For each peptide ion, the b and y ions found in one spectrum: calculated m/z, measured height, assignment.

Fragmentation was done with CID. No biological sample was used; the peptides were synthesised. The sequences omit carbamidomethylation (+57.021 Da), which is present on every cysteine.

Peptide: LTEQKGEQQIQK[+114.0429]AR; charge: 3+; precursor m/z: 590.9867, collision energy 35
175.119 5 y1
215.139 7 b2
244.651 2 y3²⁺
246.156 51 y2
300.671 4 b5²⁺
308.680 1 y4²⁺
329.182 2 b6²⁺
344.182 2 b3
365.222 6 y5²⁺
393.703 3 b7²⁺
429.251 6 y6²⁺
457.733 9 b8²⁺
472.240 8 b4
488.294 24 y3
521.762 32 b9²⁺
578.304 55 b10²⁺
600.335 6 b5
616.353 64 y4
642.333 11 b11²⁺
650.360 19 y10²⁺
657.357 12 b6
714.389 24 y11²⁺
729.437 24 y5
763.402 19 b12²⁺
778.911 100 y12²⁺
786.399 9 b7
798.921 4 b13²⁺
829.434 33 y13²⁺
857.495 7 y6
914.458 5 b8
1042.516 8 b9
1155.600 2 b10

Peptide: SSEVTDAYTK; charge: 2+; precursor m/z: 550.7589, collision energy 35
175.071 8 b2
248.160 9 y2
304.114 21 b3
349.671 3 y6²⁺
399.206 1 y7²⁺
403.182 35 b4
411.224 12 y3
463.727 16 y8²⁺
482.261 9 y4
504.230 10 b5
507.243 6 y9²⁺
597.288 26 y5
619.257 3 b6
690.294 4 b7
698.336 100 y6
797.404 49 y7
853.357 5 b8
926.447 35 y8
954.405 4 b9

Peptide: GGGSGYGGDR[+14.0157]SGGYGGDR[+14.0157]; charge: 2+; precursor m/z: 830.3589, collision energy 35
259.104 2 b4
304.162 2 y2
361.183 3 y3
418.204 7 y4
439.691 2 b10²⁺
476.733 100 y9²⁺
479.188 3 b6
511.718 11 b12²⁺
534.247 8 y10²⁺
536.210 3 b7
540.229 2 b13²⁺
562.758 2 y11²⁺
581.268 3 y5
591.268 8 y12²⁺
593.231 1 b8
621.760 2 b14²⁺
638.289 6 y6
672.800 9 y13²⁺
678.782 4 b16²⁺
695.311 23 y7
701.311 6 y14²⁺
708.258 14 b9
744.827 6 y15²⁺
773.337 19 y16²⁺
782.343 53 y8
801.848 20 y17²⁺
878.375 14 b10
952.460 11 y9
965.407 4 b11
1022.429 3 b12
1079.450 3 b13
1181.529 1 y12
1242.513 6 b14
1299.535 1 b15
1344.593 2 y13
1356.556 8 b16
1471.583 70 b17
1488.646 2 y15

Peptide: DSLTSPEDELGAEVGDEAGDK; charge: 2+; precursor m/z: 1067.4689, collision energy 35
319.161 2 y3
390.198 4 y4
417.198 3 b4
504.230 3 b5
519.241 8 y5
634.268 6 y6
691.289 53 y7
730.325 3 b7
790.358 41 y8
815.858 40 y16²⁺
845.352 4 b8
859.374 29 y17²⁺
909.897 19 y18²⁺
919.400 46 y9
966.439 14 y19²⁺
974.395 10 b9
990.437 22 y10
1009.955 4 y20²⁺
1047.459 81 y11
1087.479 15 b10
1144.500 7 b11
1160.543 30 y12
1215.538 19 b12
1289.586 14 y13
1344.580 19 b13
1404.613 15 y14
1443.649 27 b14
1500.670 3 b15
1533.655 3 y15
1615.697 4 b16
1630.708 100 y16
1717.740 30 y17
1744.740 6 b17
1815.777 7 b18
1818.788 3 y18
1872.798 1 b19
1987.825 5 b20

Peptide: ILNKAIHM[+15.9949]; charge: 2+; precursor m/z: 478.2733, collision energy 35
166.053 6 y1
227.175 9 b2
244.120 5 y4²⁺
303.112 12 y2
341.218 4 b3
365.189 15 y6²⁺
395.750 12 b7²⁺
416.196 6 y3
421.731 21 y7²⁺
469.313 100 b4
487.233 7 y4
540.350 3 b5
615.328 7 y5
653.434 13 b6
729.371 30 y6
790.493 14 b7
842.455 3 y7

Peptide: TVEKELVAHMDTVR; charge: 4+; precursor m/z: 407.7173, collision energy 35
201.123 9 b2
277.138 2 y7³⁺
294.155 3 b5²⁺
310.160 2 y8³⁺
311.155 2 y5²⁺
336.522 3 b9³⁺
347.855 2 y9³⁺
350.697 3 b6²⁺
375.235 2 y3
379.684 4 y6²⁺
380.202 2 b10³⁺
390.869 2 y10³⁺
415.203 5 y7²⁺
433.568 3 y11³⁺
464.737 17 y8²⁺
476.582 100 y12³⁺
490.262 3 y4
504.280 3 b9²⁺
509.605 25 y13³⁺
521.279 5 y9²⁺
585.800 3 y10²⁺
587.304 2 b5
621.302 2 y5
649.848 1 y11²⁺
700.388 1 b6

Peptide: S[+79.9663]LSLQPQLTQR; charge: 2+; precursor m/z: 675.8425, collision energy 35
281.090 5 b2
303.178 1 y2
368.122 8 b3
404.225 9 y3
435.743 2 y7²⁺
481.206 5 b4
517.309 4 y4
535.801 7 y9²⁺
609.264 19 b5
742.421 100 y6
870.479 20 y7
947.460 2 b8
983.563 5 y8
1070.595 2 y9

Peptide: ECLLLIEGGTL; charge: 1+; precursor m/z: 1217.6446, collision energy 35
403.165 2 b3
476.235 2 y5
516.249 4 b4
589.319 9 y6
629.333 27 b5
702.403 8 y7
742.417 59 b6
815.487 14 y8
871.459 44 b7
928.481 35 b8
985.502 45 b9
1086.550 100 b10